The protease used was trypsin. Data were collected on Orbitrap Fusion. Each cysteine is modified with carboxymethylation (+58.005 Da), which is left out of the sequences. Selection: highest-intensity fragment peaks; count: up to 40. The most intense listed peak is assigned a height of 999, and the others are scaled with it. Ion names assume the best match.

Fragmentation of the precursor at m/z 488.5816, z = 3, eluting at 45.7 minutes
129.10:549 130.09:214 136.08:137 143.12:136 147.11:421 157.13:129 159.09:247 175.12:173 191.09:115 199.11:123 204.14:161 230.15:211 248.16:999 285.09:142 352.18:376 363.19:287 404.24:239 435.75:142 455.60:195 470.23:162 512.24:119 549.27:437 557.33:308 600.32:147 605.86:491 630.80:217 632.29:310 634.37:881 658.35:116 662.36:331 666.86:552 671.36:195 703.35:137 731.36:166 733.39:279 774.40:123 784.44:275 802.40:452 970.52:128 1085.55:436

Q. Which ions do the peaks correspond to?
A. 147.11 -> y1; 248.16 -> y2; 363.19 -> y3; 549.27 -> y4; 662.36 -> y5; 733.39 -> y6; 666.86 -> y11(2+); 632.29 -> b5; 731.36 -> b6; 802.40 -> b7; 129.10 -> y1-H2O; 130.09 -> y1-NH3; 230.15 -> y2-H2O; 658.35 -> y11-NH3(2+); 191.09 -> a2; 774.40 -> a7; 159.09 -> imm(W)

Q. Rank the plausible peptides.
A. MSERQVALWDTK, 99%